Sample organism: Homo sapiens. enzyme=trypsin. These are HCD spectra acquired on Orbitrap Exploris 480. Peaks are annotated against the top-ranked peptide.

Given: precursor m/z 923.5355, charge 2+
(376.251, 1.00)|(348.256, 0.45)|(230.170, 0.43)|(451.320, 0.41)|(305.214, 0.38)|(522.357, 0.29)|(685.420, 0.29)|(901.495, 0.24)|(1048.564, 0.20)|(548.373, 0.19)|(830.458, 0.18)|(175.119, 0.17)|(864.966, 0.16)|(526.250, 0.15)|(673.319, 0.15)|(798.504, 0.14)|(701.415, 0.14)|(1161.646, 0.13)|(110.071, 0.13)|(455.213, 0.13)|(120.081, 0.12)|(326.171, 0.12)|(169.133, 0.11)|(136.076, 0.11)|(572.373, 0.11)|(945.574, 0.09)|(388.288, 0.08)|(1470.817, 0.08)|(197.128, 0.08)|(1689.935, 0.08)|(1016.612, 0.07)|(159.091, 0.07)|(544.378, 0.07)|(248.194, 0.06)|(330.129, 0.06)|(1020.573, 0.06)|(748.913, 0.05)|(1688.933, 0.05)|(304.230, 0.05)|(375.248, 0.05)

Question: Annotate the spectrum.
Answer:
- 451.320: y_1 +K(+304.21)
- 522.357: y_2 +A
- 685.420: y_3 +Y
- 798.504: y_4 +L
- 945.574: y_5 +F
- 1016.612: y_6 +A
- 1470.817: y_10
- 376.251: b_1 +(+304.21)-A
- 572.373: b_3 +PV
- 701.415: b_4 +E
- 830.458: b_5 +E
- 901.495: b_6 +A
- 1048.564: b_7 +F
- 1161.646: b_8 +L
- 348.256: a_1
- 544.378: a_3
- 1020.573: a_7
- 169.133: PV-CO internal
- 197.128: PV internal
- 326.171: PVE internal
- 330.129: EEA internal
- 455.213: PVEE internal
- 526.250: PVEEA internal
- 673.319: PVEEAF internal
- 120.081: imm F
- 136.076: imm Y
- 305.214: cleaved tag

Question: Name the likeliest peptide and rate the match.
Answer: (+304.21)-APVEEAFLYAK(+304.21)
Match confidence: confident